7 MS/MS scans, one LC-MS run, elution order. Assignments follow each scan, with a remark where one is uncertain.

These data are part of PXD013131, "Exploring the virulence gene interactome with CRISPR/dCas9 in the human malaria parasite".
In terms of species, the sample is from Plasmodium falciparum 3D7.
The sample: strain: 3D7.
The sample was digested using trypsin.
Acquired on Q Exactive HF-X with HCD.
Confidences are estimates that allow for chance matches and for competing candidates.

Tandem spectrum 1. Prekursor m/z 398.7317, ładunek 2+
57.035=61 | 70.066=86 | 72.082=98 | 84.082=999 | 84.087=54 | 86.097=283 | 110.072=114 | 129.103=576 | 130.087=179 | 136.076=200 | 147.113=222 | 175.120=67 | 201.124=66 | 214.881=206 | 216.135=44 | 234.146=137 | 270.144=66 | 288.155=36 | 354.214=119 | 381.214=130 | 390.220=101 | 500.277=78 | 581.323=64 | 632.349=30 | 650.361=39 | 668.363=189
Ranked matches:
* KSSIFSK, probability 0.90
Molecular formula: C36H61N9O11; Precursor error: -0.3 ppm; Backbone bonds with an ion: 5 of 6; Observed mass: 795.449 Da; Residues the ladder does not order: S3-I4
Matched peaks:
147.113 y1
234.146 y2
381.214 y3
668.363 y6
216.135 b2
650.361 b6
129.103 y1-H2O
130.087 y1-NH3
632.349 b6-H2O
390.220 prec-NH3++
270.144 internal SSI-H2O
288.155 internal SSI
84.082 imm(K-NH3)
86.097 imm(L/I)

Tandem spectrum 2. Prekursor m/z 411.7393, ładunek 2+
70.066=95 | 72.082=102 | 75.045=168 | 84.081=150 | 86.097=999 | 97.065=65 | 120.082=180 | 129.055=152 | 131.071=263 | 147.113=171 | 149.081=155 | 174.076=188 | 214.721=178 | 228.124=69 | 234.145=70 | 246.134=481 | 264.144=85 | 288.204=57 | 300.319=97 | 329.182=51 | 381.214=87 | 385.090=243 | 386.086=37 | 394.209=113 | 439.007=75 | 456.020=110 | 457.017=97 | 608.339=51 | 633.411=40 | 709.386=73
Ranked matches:
* LTNIFSK, probability 0.90
Molecular formula: C38H63N9O11; Precursor error: -0.8 ppm; Backbone bonds with an ion: 6 of 6; Observed mass: 821.464 Da; Residues the ladder does not order: none
Matched peaks:
147.113 y1
234.145 y2
381.214 y3
608.339 y5
709.386 y6
329.182 b3
84.081 imm(K-NH3)
86.097 imm(L/I)
120.082 imm(F)

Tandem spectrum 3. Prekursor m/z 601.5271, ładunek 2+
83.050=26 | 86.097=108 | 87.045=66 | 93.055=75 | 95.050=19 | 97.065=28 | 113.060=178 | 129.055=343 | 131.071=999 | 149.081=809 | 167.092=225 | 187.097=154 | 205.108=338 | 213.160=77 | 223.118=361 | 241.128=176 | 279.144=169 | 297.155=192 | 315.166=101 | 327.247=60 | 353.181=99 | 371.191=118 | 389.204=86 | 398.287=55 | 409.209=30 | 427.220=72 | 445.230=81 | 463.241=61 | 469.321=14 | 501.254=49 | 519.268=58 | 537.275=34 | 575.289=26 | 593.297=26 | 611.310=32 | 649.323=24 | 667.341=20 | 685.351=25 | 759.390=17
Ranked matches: unknown
Observed mass: 1201.040 Da

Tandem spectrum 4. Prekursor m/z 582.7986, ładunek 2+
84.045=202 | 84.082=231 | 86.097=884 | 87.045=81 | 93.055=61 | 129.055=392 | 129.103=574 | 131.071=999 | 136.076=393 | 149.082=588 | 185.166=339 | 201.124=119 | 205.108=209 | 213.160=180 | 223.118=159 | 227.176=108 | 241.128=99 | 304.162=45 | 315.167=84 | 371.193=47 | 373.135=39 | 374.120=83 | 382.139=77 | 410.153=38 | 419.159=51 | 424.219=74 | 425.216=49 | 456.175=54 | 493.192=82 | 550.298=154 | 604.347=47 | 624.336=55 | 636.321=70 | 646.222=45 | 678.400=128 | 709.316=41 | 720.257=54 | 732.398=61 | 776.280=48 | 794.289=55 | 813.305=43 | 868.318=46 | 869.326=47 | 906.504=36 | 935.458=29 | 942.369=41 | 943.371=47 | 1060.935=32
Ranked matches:
* [+42.0106]-SEDIKFVER, probability 0.70
Observed mass: 1163.583 Da
Matched peaks:
304.162 y2
550.298 y4
678.400 y5
906.504 y7
374.120 b3
84.045 imm(E-H2O)
84.082 imm(K-NH3)
86.097 imm(L/I)

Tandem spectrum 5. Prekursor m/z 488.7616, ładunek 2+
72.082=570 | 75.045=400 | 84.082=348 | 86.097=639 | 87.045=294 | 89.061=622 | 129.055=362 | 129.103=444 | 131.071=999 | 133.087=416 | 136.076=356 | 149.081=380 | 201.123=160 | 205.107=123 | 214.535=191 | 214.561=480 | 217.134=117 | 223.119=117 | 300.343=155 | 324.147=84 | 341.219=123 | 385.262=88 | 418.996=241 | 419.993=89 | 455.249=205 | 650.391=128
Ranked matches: no confident match
Observed mass: 975.509 Da

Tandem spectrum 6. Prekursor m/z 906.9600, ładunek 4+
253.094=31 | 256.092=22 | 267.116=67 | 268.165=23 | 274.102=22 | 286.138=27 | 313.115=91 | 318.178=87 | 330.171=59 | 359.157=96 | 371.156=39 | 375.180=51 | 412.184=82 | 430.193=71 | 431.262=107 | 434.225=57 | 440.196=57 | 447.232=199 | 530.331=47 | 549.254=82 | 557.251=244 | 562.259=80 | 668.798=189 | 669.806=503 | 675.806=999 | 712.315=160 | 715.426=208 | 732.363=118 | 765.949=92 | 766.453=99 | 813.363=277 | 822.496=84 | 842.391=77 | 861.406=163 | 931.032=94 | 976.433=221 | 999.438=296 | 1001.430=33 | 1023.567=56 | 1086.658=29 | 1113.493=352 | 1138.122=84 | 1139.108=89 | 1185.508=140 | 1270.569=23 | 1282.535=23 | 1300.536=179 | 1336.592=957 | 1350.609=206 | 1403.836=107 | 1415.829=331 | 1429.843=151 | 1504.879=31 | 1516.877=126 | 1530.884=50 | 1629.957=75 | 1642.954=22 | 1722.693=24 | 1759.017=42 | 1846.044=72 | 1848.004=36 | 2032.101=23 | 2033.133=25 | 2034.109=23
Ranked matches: no reliable match
Observed mass: 3623.811 Da

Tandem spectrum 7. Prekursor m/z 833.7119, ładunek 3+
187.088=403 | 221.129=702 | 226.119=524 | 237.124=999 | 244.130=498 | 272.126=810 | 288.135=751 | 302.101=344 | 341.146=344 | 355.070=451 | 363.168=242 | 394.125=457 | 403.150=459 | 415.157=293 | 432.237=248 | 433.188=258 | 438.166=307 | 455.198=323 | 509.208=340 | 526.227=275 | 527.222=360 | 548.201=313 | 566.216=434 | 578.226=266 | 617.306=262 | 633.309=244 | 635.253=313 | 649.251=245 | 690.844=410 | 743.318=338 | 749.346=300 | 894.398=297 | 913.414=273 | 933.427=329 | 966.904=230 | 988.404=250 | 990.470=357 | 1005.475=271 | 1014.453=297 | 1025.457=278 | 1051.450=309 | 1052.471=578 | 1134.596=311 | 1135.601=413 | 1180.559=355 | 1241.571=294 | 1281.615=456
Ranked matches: unknown
Observed mass: 2498.114 Da